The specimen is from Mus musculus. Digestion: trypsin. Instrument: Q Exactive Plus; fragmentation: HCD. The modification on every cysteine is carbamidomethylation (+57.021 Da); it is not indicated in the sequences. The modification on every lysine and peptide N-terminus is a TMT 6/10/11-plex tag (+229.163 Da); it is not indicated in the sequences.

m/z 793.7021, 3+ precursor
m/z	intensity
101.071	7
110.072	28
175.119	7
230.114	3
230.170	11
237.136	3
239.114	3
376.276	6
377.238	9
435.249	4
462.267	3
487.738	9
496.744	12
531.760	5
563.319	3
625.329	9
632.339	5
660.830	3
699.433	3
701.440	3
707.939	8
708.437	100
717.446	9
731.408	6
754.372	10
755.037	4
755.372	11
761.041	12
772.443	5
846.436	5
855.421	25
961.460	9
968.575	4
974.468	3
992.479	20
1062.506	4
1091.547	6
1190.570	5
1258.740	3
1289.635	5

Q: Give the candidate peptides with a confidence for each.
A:
#1 FWS(ph)VDDTQVHTEYSSLR (secure, 99%)

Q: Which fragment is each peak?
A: 175.119 [y1]; 462.267 [y4]; 625.329 [y5]; 754.372 [y6]; 855.421 [y7]; 992.479 [y8]; 496.744 [y8++]; 1091.547 [y9]; 660.830 [y11++]; 377.238 [b1]; 563.319 [b2]; 974.468 [y8-H2O]; 487.738 [y8-H2O++]; 632.339 [b3-H3PO4]; 731.408 [b4-H3PO4]; 846.436 [b5-H3PO4]; 961.460 [b6-H3PO4]; 1062.506 [b7-H3PO4]; 1190.570 [b8-H3PO4]; 1289.635 [b9-H3PO4]; 761.041 [parent-H3PO4+++]; 230.114 [int TQ]; 237.136 [int VH]; 239.114 [int HT]; 101.071 [Q immonium]; 110.072 [H immonium]; 230.170 [intact tag]

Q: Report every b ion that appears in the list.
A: b1 and b2.

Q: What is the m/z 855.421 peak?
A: You are looking at y7 at m/z 855.421, which corresponds to the last 7 residues (TEYSSLR), charge 1+.

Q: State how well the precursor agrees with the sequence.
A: The deviation from the calculated m/z of 793.7000 is +2.6 ppm.